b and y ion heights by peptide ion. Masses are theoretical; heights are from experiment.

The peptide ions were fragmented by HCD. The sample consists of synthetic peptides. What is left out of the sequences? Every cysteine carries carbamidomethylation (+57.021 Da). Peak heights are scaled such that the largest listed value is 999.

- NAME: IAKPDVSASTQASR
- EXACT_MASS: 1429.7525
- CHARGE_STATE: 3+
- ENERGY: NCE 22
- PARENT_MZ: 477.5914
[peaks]
175.119 | 70 (y1)
185.128 | 130 (b2)
231.127 | 70 (y4^2)
262.151 | 170 (y2)
281.651 | 240 (y5^2)
312.689 | 60 (b6^2)
325.167 | 250 (y6^2)
333.188 | 629 (y3)
356.205 | 300 (b7^2)
360.685 | 50 (y7^2)
391.724 | 240 (b8^2)
404.201 | 110 (y8^2)
435.240 | 170 (b9^2)
461.247 | 859 (y4)
525.303 | 50 (b5)
549.793 | 70 (b11^2)
559.775 | 100 (y11^2)
562.294 | 669 (y5)
623.823 | 140 (y12^2)
624.372 | 240 (b6)
649.326 | 999 (y6)
659.341 | 300 (y13^2)
711.404 | 350 (b7)
720.363 | 340 (y7)
782.441 | 360 (b8)
807.396 | 140 (y8)
869.473 | 150 (b9)
//

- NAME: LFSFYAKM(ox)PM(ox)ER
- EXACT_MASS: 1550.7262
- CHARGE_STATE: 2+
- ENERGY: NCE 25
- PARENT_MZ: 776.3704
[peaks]
175.119 | 182 (y1)
261.160 | 272 (b2)
348.192 | 363 (b3)
529.244 | 182 (y8^2)
548.250 | 726 (y4)
602.778 | 454 (y9^2)
646.294 | 999 (y10^2)
658.324 | 91 (b5)
695.285 | 545 (y5)
719.828 | 363 (y11^2)
729.361 | 182 (b6)
823.380 | 545 (y6)
857.456 | 182 (b7)
894.417 | 636 (y7)
1004.491 | 272 (b8)
1057.480 | 363 (y8)
1291.581 | 182 (y10)
//

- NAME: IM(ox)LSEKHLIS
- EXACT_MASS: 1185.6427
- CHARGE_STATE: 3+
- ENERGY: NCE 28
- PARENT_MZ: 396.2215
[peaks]
106.050 | 818 (y1)
110.071 | 204 (imm. H)
219.134 | 272 (y2)
261.127 | 670 (b2)
299.190 | 45 (y5^2)
374.211 | 114 (b3)
407.227 | 91 (y7^2)
428.223 | 999 (b7^2)
463.769 | 114 (y8^2)
469.277 | 102 (y4)
484.765 | 601 (b8^2)
537.287 | 318 (y9^2)
541.307 | 57 (b9^2)
590.285 | 57 (b5)
597.372 | 68 (y5)
718.380 | 79 (b6)
726.414 | 79 (y6)
813.446 | 295 (y7)
855.439 | 465 (b7)
968.523 | 114 (b8)
//